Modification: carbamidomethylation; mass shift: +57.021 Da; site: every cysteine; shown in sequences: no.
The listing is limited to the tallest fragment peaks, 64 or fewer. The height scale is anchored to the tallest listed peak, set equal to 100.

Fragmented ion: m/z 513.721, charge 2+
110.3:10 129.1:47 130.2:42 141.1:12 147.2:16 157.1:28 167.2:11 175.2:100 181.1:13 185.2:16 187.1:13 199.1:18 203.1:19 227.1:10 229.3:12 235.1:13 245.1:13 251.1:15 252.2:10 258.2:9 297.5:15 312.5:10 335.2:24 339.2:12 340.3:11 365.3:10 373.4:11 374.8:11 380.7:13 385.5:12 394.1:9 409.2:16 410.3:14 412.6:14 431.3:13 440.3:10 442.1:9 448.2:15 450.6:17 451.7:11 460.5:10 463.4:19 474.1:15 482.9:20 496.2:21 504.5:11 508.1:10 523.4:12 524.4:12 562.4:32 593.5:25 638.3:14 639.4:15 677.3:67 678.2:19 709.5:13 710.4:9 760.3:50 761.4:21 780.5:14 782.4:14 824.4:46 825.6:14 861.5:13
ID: TTM(ox)DNLCR
Match confidence: near certain
Close rivals: -
PTMs: oxidation on M3
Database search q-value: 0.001
Stretches of unproven order: C7-R8
Labelled peaks:
175.2,y1 or a2
185.2,b2-H2O
203.1,b2
335.2,y2
339.2,y5 2+
431.3,y3-NH3
448.2,y3
463.4,y7 2+
562.4,y4
677.3,y5
678.2,y5 isotope
824.4,y6
825.6,y6 isotope

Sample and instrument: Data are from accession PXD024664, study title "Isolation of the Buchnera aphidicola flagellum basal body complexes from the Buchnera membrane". The sample material stems from Buchnera aphidicola str. APS (Acyrthosiphon pisum). The sample: strain: APS (symbiont of Acyrthosiphon pisum); material: Buchnera cells isolated from pea aphids; host: Acyrthosiphon pisum line LSR1, 4th instar. Proteolysis was carried out with trypsin. The experiment used Orbitrap Fusion as its mass spectrometer. MS2 resolution: low (0.5 m/z tolerance).